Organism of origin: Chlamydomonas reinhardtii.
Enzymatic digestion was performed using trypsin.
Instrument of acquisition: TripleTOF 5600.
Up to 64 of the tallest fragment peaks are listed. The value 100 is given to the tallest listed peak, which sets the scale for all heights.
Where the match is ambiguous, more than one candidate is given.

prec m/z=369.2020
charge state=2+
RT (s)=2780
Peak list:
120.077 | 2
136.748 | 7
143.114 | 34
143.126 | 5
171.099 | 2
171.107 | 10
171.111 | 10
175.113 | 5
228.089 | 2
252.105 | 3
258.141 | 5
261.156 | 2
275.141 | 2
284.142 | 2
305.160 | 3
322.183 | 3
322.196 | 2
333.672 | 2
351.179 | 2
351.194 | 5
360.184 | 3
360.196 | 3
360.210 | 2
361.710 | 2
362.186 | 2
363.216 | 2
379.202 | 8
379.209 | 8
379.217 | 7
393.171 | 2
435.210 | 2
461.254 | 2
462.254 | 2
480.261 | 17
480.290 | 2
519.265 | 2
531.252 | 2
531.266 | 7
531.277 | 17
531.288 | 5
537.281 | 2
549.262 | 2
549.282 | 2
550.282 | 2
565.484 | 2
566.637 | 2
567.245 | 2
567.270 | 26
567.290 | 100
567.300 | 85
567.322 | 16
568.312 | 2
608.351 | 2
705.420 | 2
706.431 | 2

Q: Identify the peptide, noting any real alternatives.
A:
  GISTGFR: fairly confident

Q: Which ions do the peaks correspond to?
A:
- imm(F), 120.08
- b2, 171.11
- b3, 258.14
- y5-H2O++, 275.14
- y5++, 284.14
- y2-NH3, 305.16
- y2, 322.18
- parent-H2O++, 360.20
- y3-NH3, 362.19
- y3, 379.21
- int. STGF, 393.17
- y4-H2O, 462.25
- y4, 480.26
- y5-H2O, 549.28
- y5, 567.29